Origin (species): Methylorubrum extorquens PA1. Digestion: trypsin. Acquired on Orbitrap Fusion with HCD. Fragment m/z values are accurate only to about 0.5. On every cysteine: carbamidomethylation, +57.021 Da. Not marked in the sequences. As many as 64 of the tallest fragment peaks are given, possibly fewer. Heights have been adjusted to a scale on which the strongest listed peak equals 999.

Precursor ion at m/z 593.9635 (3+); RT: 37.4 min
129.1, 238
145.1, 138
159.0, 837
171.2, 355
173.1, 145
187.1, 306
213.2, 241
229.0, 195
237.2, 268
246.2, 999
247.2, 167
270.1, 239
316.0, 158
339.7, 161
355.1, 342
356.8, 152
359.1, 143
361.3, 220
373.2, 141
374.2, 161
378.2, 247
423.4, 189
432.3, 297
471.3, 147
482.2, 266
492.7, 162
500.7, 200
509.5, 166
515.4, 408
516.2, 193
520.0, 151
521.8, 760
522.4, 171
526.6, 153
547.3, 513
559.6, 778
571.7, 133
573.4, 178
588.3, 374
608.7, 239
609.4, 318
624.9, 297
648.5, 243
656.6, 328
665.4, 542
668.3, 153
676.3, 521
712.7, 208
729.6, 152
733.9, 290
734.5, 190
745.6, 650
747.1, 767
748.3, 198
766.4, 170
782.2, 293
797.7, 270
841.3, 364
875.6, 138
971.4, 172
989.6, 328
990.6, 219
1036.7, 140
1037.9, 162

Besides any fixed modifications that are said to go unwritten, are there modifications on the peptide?
No, none.

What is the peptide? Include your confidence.
1) VSTYLVKDEPTDADAR: secure, 99%

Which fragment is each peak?
246.2 -> y2; 361.3 -> y3; 432.3 -> y4; 547.3 -> y5; 648.5 -> y6; 745.6 -> y7; 989.6 -> y9; 559.6 -> y10++; 665.4 -> y12++; 747.1 -> y13++; 797.7 -> y14++; 841.3 -> y15++; 187.1 -> b2; 509.5 -> b9-H2O++; 159.0 -> a2; 373.2 -> y7++ or y10+++; 588.3 -> prec-H2O+++; 990.6 -> y9 isotope

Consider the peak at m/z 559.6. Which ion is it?
Assignment for m/z 559.6: y10++, i.e. the last 10 residues (KDEPTDADAR), charge 2+.